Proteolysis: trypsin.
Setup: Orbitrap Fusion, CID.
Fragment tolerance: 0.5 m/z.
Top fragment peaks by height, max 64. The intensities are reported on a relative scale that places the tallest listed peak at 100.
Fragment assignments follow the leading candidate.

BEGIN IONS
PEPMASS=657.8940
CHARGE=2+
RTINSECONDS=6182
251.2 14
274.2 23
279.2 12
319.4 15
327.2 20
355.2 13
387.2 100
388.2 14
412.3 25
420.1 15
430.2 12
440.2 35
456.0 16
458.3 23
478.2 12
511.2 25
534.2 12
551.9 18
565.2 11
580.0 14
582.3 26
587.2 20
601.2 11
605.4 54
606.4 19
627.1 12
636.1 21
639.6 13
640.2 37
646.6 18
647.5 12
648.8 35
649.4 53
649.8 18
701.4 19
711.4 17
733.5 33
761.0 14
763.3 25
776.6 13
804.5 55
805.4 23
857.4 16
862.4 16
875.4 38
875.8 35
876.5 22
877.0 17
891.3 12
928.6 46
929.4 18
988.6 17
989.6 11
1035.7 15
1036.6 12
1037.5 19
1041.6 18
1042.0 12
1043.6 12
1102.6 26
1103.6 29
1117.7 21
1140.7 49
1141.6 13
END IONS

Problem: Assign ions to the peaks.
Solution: 274.2 [y2 +VR], 387.2 [y3 +L], 458.3 [y4 +A], 605.4 [y5 +F], 733.5 [y6 +Q], 804.5 [y7 +A], 875.4 [y8 +A], 988.6 [y9 +I], 1102.6 [y10 +N], 551.9 [y10++], 327.2 [b3 +IVN], 440.2 [b4 +I], 511.2 [b5 +A], 582.3 [b6 +A], 857.4 [b8 +QF], 928.6 [b9 +A], 1041.6 [b10 +L], 1140.7 [b11 +V], 412.3 [a4], 648.8 [precursor-H2O++], 388.2 [y3 iso1], 606.4 [y5 iso1], 805.4 [y7 iso1], 929.4 [b9 iso1], 989.6 [y9 iso1], 1141.6 [b11 iso1]

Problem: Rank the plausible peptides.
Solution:
#1 IVNIAAQFALVR 0.99

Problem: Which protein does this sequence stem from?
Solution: Monogalactosyldiacylglycerol synthase (AB1Y20_001739, A0AB34KE45), residues 176 to 187.

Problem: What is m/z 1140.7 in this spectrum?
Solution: The peak at m/z 1140.7 is assigned to b11, which represents the first 11 residues (IVNIAAQFALV), charge 1+.

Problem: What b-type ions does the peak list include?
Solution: b3, b4, b5, b6, b8, b9, b10 and b11.